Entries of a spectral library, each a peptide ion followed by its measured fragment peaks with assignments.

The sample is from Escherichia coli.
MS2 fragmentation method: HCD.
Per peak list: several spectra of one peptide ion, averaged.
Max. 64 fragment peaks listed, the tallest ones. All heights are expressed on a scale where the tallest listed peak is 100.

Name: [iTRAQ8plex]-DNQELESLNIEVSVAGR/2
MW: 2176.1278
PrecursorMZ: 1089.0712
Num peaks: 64
110.07 15
139.09 20
141.09 15
141.10 14
143.10 26
143.11 9
145.10 32
145.11 22
147.11 29
149.12 23
158.09 11 y1-NH3
161.11 9
163.11 15
165.12 9
166.10 16
175.12 39 y1
201.18 80
203.19 24
205.19 27
219.20 61
221.20 17
223.20 19
232.14 12 y2
259.10 20
261.10 14
294.18 9
303.18 18 y3
305.21 31 tag ion
322.24 13
323.22 21
404.28 30
418.30 17
419.26 43
420.24 100 b1
451.32 51
489.28 22 y5
534.28 25 b2
588.35 30 y6
635.33 48
647.44 12
662.34 24 b3
717.40 14 y7
744.50 78
748.42 18
791.38 34 b4
819.46 12
904.47 16 b5
944.52 16 y9
948.50 12
1033.51 22 b6
1077.55 21
1080.07 14 prec-H2O++
1080.57 37 prec-NH3++
1144.64 28 y11
1190.63 11
1273.68 23 y12
1319.67 29
1386.76 20 y13
1432.75 16
1433.76 16
1515.80 14 y14
1757.92 29 y16
1872.96 38
2035.03 9
Reliability: firm, 99%

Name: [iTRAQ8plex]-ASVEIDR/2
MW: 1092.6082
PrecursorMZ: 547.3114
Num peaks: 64
102.06 9 imm E
110.07 6
124.07 4
130.10 4
139.09 10
141.09 5
141.10 8
143.10 12
143.11 5
145.10 16
145.11 10
147.11 14
149.12 11
157.10 6
158.09 12 y1-NH3
159.10 5
160.09 5
161.11 6
163.10 13
163.11 9
165.12 7
166.10 22
175.12 100 y1
201.18 45
203.18 16
205.19 17
219.19 31
221.20 8
223.20 10
229.12 7
240.13 5
273.12 12 y2-NH3
290.15 4 y2
304.23 7
305.21 16 tag ion
316.15 5 SVE internal
323.22 8
376.25 26 b1
386.20 5 y3-NH3
387.19 6
403.23 16 y3
406.26 5
418.30 14
419.25 4
434.25 66
445.27 6 b2-H2O
451.32 16
463.28 13 b2
519.34 11
532.27 5 y4
544.34 4 b3-H2O
562.35 9 b3
631.34 5 y5
691.40 19 b4
718.38 19 y6
789.41 65
875.43 10
919.50 8 b6
933.51 4
945.51 8
947.51 9
949.52 10
951.52 15
953.52 8
Reliability: firm, 99%

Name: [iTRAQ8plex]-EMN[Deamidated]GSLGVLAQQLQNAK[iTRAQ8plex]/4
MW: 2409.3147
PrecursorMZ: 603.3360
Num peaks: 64
101.07 58 imm Q
102.06 14 imm E
104.05 24 imm M
110.07 15
129.07 13
129.10 23
136.08 21
139.09 13
141.09 10
141.10 13
143.10 19
145.10 23
145.11 13
147.11 21
149.12 14
153.11 12
155.08 9
157.10 15
157.13 10
159.09 12
166.10 18
175.12 14
185.13 14
197.13 11
200.10 27
201.18 51
203.18 15
205.19 16
219.19 55
221.20 16
223.20 17
239.12 9
240.10 14
242.15 15
255.09 24
257.13 17
259.09 30
270.18 17 LGV internal
305.21 30 tag ion
313.19 12 LAQ internal
328.16 19 AQQ internal
353.18 9
376.25 27
404.28 14
434.25 58 b1
441.25 12 LAQQ internal
451.32 100 y1
489.33 26
522.36 36 y2
565.30 25 b2
619.37 10 y3-NH3
636.40 42 y3
680.32 25 b3
737.34 23 b4
747.43 21 y4-NH3
764.46 17 y4
796.38 9 a5
806.36 37 b5-H2O
824.38 46 b5
836.49 13
877.55 15 y5
967.52 9
994.48 53 b7
1093.56 22 b8
Reliability: firm, 99%